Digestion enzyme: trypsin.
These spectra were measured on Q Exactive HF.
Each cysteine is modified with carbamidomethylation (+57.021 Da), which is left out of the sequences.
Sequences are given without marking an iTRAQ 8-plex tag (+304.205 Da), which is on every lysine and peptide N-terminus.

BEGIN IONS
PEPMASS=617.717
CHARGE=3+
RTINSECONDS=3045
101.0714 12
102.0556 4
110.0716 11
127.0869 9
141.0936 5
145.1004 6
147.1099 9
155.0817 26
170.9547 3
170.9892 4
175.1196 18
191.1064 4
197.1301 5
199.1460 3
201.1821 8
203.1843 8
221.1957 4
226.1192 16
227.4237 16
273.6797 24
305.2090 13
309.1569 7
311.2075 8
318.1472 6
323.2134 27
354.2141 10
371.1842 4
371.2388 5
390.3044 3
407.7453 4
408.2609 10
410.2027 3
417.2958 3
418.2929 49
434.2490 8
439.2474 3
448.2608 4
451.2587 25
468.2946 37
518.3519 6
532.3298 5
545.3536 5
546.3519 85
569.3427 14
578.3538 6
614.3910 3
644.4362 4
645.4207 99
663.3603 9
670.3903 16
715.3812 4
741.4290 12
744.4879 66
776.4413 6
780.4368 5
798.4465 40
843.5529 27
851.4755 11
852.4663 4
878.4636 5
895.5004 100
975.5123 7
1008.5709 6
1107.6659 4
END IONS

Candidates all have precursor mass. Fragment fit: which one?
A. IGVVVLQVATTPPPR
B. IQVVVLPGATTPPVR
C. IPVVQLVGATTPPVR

B.

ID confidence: 99%
Matched peaks: 101.0714 imm Q; 127.0869 int(PG-CO); 155.0817 int(PG); 175.1196 y1; 197.1301 int(PV); 199.1460 int(VV); 226.1192 int(PGA); 354.2141 y3-NH3; 371.2388 y3; 390.3044 a1; 418.2929 b1; 439.2474 y9-H2O++; 448.2608 y9++; 451.2587 y4-NH3; 468.2946 y4; 518.3519 a2; 546.3519 b2; 569.3427 y5; 645.4207 b3; 670.3903 y6; 741.4290 y7; 744.4879 b4; 780.4368 y8-H2O; 798.4465 y8; 843.5529 b5; 878.4636 y9-NH3; 895.5004 y9; 1008.5709 y10; 1107.6659 y11